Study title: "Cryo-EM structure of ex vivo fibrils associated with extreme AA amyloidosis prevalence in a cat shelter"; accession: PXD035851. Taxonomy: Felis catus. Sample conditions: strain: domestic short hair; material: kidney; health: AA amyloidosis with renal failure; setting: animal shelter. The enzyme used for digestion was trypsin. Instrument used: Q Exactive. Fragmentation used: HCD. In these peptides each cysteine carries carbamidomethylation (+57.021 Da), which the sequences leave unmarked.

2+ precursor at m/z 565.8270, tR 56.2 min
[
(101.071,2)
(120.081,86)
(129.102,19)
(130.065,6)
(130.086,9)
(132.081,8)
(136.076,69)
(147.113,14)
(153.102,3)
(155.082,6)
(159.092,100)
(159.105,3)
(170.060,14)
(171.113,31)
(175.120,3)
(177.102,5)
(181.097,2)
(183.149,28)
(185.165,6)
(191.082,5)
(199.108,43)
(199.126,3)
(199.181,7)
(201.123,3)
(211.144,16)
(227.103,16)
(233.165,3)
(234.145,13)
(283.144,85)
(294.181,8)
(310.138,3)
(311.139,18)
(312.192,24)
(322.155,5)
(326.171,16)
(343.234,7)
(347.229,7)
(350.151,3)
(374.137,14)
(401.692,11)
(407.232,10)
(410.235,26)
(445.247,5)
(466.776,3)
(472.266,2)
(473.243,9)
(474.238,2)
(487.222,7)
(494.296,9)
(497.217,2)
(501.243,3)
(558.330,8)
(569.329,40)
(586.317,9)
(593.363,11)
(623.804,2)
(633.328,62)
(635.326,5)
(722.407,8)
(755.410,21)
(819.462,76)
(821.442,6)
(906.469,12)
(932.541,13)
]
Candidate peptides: {"TPLPEVFLSK": 0.99}
Elemental formula: C54H87N11O15; Calculated mass: 1129.6383 Da; Error: +1.0 ppm; Cleavages seen: 8 of 9; Protein: Vitamin D-binding protein (GC, A0ABI7XRM3); Residues: 354-363; Residues the ladder does not order: T1-P2
Interpreted peaks: imm F at 120.08, y1-H2O at 129.10, y1-NH3 at 130.09, y1 at 147.11, a2 at 171.11, b2-H2O at 181.10, b2 at 199.11, y2 at 234.15, b3-H2O at 294.18, b3 at 312.19, internal PEV at 326.17, y3 at 347.23, y7++ at 410.24, y8++ at 466.78, internal PEVF at 473.24, y4 at 494.30, y5 at 593.36, y6 at 722.41, y7 at 819.46, y8 at 932.54